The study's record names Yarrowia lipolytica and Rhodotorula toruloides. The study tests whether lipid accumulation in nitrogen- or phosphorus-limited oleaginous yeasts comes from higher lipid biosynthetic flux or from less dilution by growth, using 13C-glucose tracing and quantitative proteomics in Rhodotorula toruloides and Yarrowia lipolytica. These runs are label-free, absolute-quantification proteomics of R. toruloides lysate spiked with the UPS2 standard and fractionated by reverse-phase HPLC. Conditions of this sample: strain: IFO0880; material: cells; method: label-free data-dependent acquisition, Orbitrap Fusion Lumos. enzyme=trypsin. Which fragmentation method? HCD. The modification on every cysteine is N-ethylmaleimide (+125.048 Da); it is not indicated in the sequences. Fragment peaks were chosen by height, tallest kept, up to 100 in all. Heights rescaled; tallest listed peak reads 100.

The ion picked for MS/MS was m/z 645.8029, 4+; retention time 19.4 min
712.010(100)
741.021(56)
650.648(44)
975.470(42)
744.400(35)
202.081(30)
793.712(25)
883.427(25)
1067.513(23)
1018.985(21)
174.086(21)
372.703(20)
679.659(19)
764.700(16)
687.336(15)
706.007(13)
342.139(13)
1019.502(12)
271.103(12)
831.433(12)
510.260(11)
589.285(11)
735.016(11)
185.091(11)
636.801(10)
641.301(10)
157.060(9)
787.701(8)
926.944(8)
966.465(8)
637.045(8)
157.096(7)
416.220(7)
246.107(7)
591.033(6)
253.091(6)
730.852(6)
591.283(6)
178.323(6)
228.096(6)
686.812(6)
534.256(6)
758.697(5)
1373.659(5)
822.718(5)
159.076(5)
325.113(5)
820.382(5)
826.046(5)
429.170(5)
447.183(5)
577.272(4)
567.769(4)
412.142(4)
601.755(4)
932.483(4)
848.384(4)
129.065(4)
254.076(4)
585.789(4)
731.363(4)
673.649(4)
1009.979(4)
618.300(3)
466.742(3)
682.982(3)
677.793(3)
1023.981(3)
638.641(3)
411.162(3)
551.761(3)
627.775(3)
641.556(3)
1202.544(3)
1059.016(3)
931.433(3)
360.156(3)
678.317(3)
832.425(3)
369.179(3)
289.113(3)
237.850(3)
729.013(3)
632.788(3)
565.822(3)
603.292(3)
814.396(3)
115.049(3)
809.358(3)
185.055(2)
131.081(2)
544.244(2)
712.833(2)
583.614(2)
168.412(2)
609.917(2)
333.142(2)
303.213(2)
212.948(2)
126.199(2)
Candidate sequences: {"NSSASPSPSPAHSPAADSTSPTNERK": "confident"}
Matched intensity: 77%
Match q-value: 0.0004
Observed mass: 2579.182 Da
Order taken from the database: P10-H12, P14-A15, P21-E24, R25-K26
Peak identities: 131.081 -> internal SA-CO, 157.096 -> internal SP-CO, 159.076 -> internal SA, 174.086 -> a2, 185.055 -> b2-NH3, 185.091 -> internal SP, 202.081 -> b2, 228.096 -> internal SSA-H2O, 246.107 -> internal SSA, 271.103 -> b3-H2O, 289.113 -> b3, 303.213 -> y2, 333.142 -> internal SSAS, 342.139 -> b4-H2O, 360.156 -> b4, 369.179 -> internal SPSP, 372.703 -> y6^2+, 416.220 -> y7^2+, 429.170 -> b5-H2O, 447.183 -> b5, 466.742 -> y8^2+, 510.260 -> y9^2+, 567.769 -> y10^2+, 577.272 -> internal PSPAHS, 589.285 -> y17^3+, 603.292 -> y11^2+, 618.300 -> y18^3+, 641.301 -> precursor-H2O^4+, 641.556 -> precursor-H2O^4+ 13C, 650.648 -> y19^3+, 679.659 -> y20^3+, 687.336 -> y13^2+, 712.010 -> y21^3+, 730.852 -> y14^2+, 741.021 -> y22^3+, 744.400 -> y6, 764.700 -> y23^3+, 793.712 -> y24^3+, 814.396 -> y7-NH3, 822.718 -> y25^3+, 831.433 -> y7, 883.427 -> y17^2+, 926.944 -> y18^2+, 932.483 -> y8, 966.465 -> y19-H2O^2+, 975.470 -> y19^2+, 1009.979 -> y20-H2O^2+, 1018.985 -> y20^2+, 1019.502 -> y9, 1067.513 -> y21^2+, 1373.659 -> y13